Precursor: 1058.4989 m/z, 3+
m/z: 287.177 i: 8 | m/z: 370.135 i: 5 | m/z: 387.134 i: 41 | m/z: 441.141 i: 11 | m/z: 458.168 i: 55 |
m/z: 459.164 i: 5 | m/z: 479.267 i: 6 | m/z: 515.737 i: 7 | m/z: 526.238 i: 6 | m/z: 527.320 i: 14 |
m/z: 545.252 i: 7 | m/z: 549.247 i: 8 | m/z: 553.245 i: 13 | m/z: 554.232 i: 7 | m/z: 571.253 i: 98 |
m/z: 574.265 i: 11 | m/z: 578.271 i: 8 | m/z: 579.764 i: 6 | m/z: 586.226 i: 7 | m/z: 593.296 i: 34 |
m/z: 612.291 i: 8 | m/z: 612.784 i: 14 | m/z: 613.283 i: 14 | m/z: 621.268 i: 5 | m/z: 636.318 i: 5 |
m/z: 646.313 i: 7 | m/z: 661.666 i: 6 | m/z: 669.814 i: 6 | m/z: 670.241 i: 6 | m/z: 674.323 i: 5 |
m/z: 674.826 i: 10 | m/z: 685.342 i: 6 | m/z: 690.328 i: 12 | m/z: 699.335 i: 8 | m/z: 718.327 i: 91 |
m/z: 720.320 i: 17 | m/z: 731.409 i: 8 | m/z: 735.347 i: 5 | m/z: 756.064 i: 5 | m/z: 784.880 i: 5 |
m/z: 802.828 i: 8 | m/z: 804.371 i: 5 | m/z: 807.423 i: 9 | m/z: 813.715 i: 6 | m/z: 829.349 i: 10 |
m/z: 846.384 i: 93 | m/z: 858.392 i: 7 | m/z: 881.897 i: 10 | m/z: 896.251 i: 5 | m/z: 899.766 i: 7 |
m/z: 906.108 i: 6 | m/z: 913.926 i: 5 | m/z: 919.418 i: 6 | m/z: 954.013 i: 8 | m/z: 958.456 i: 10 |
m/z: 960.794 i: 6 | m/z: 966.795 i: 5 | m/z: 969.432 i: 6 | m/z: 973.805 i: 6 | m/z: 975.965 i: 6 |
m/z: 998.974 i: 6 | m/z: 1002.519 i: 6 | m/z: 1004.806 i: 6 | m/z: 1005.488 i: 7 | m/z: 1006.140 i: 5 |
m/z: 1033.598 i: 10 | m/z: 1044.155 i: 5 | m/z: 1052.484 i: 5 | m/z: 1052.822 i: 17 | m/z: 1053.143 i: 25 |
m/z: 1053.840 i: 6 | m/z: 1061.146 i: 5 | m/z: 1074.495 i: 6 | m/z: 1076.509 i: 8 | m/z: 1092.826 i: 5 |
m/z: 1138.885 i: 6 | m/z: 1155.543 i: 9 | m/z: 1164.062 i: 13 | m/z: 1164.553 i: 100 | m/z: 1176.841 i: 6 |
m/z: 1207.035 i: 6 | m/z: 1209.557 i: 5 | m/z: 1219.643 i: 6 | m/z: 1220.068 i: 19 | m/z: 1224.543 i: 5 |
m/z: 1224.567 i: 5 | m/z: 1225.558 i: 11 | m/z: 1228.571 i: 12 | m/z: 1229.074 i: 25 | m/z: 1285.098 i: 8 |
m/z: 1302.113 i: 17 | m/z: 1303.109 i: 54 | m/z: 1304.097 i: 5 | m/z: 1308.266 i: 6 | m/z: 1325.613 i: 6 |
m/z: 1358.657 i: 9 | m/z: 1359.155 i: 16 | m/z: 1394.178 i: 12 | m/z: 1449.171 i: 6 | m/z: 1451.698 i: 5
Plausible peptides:
1. C[Carbamidomethyl]PEALFQPSFLGMETAGIHETTYN[Deamidated]SIMK	85%
PTMs: carbamidomethylation on C1 and deamidation on N24; Formula: C140H213N33O45S3; Calculated monoisotopic mass: 3172.4555 Da; Mass error: +6.1 ppm; Matched intensity: 57%; Residues whose order the peaks leave open: C1-E3, P8-F10, L11-G12, M13-I18, H19-E20, N24-K28
Labelled peaks: 593.296 = y5; 958.456 = y8; 1224.567 = y10; 612.784 = y10^2; 913.926 = y16^2; 998.974 = y18^2; 1164.553 = y21^2; 1228.571 = y22^2; 1302.113 = y23^2; 1358.657 = y24^2; 1394.178 = y25^2; 387.134 = b3; 458.168 = b4; 571.253 = b5; 718.327 = b6; 846.384 = b7; 1209.557 = b22^2; 1155.543 = y21-18^2; 1220.068 = y22-17^2; 553.245 = b5-18; 829.349 = b7-17; 690.328 = a6; 1052.484 = parent-18^3; 1052.822 = parent-17^3; 613.283 = y10^2 isotope; 1229.074 = y22^2 isotope; 1359.155 = y24^2 isotope

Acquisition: The sample was obtained from Adineta vaga. Sample details: material: whole animal soluble protein extract. Cleavage enzyme: trypsin. Instrument used: timsTOF Pro.